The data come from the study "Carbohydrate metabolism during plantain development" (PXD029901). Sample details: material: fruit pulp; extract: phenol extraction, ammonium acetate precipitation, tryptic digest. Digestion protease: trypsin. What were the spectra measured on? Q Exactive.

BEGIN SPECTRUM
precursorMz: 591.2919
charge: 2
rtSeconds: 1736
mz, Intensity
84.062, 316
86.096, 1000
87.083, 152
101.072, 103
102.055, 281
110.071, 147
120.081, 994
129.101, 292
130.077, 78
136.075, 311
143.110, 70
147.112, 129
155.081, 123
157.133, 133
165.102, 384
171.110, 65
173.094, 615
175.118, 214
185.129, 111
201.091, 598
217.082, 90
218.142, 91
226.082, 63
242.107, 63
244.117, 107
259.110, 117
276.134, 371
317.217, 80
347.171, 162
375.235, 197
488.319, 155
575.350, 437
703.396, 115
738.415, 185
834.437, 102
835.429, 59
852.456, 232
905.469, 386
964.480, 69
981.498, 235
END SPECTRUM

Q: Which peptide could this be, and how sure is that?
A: AEENYSLSIR (very high)

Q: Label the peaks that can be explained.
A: 86.096 [imm(L/I)], 102.055 [imm(E)], 136.075 [imm(Y)], 173.094 [a2], 175.118 [y1], 375.235 [y3], 488.319 [y4], 575.350 [y5], 738.415 [y6], 835.429 [y7-NH3], 852.456 [y7], 964.480 [y8-NH3], 981.498 [y8]

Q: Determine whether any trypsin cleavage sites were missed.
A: The peptide contains none.

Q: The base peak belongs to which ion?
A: Assignment for m/z 86.096: imm(L/I), i.e. the immonium ion of leucine or isoleucine.

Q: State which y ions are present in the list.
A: y1, y3, y4, y5, y6, y7 and y8.

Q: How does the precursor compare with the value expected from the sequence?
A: The calculated m/z is 591.2935, so the error is -2.7 ppm.